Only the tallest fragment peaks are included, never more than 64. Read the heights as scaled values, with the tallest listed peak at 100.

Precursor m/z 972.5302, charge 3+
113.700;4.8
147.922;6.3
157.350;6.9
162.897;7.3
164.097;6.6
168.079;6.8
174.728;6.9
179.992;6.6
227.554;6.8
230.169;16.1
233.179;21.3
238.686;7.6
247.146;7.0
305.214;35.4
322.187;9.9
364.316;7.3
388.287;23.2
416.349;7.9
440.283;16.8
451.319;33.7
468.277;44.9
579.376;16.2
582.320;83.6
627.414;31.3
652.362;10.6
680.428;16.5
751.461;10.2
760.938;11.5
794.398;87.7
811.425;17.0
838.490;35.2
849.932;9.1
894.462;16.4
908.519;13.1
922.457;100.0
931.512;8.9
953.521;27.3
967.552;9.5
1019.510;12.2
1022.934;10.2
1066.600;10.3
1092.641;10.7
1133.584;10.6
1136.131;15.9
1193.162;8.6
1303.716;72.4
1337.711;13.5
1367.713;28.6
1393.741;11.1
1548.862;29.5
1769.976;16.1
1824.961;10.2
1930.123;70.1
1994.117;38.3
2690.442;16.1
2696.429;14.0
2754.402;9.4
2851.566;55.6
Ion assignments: b5 = 922.457; b4 = 794.398; b2 = 582.320; b1 = 468.277; y13 = 1994.117; intact tag = 305.214; y5 = 838.490; y1 = 451.319; internal PPK[+304.2071] = 627.414; b8 = 1548.862; y10 = 1367.713; y6 = 953.521; a1 = 440.283; y3 = 680.428; a5 = 894.462; y2 = 579.376; b6 = 1019.510; y7 = 1066.600; y4 = 751.461; internal PDQPPK[+304.2071] = 967.552
First choice: [+304.2071]-YNPDQPPK[+304.2071]P[+15.9949]GMIDSATQK[+304.2071]
Confidence: leaning
Not ruled out: [+304.2071]-YNPDQPPK[+304.2071]PGM[+15.9949]IDSATQK[+304.2071], doubtful
Observed mass: 2914.569 Da

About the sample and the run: Source species: Mus musculus. Experimental condition: strain: C57BL/6J; genotype: wild type; mixed in run: ages 6, 15, 24 and 30 months. The proteins underwent trypsin digestion. Analysis was carried out on Orbitrap Fusion Lumos.